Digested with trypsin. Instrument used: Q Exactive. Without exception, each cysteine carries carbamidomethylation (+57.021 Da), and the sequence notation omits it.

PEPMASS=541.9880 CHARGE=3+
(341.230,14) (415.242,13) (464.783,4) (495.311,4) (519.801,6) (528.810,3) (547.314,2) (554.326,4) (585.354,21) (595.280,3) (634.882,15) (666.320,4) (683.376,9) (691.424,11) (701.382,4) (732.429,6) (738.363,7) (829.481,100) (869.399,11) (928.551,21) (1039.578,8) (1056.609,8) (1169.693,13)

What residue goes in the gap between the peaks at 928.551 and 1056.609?
A gap of 128.058 fits glutamine (Q), residue mass 128.059.

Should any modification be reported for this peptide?
No, none.

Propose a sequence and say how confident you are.
NGALVLQVPGKSLAEK (prob. 99%)

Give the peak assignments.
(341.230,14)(none) (415.242,13)(y8++) (464.783,4)(y9++) (495.311,4)(none) (519.801,6)(y10-H2O++) (528.810,3)(y10++) (547.314,2)(y5) (554.326,4)(none) (585.354,21)(y11++) (595.280,3)(none) (634.882,15)(y12++) (666.320,4)(none) (683.376,9)(none) (691.424,11)(y13++) (701.382,4)(none) (732.429,6)(y7) (738.363,7)(none) (829.481,100)(y8) (869.399,11)(none) (928.551,21)(y9) (1039.578,8)(y10-NH3) (1056.609,8)(y10) (1169.693,13)(y11)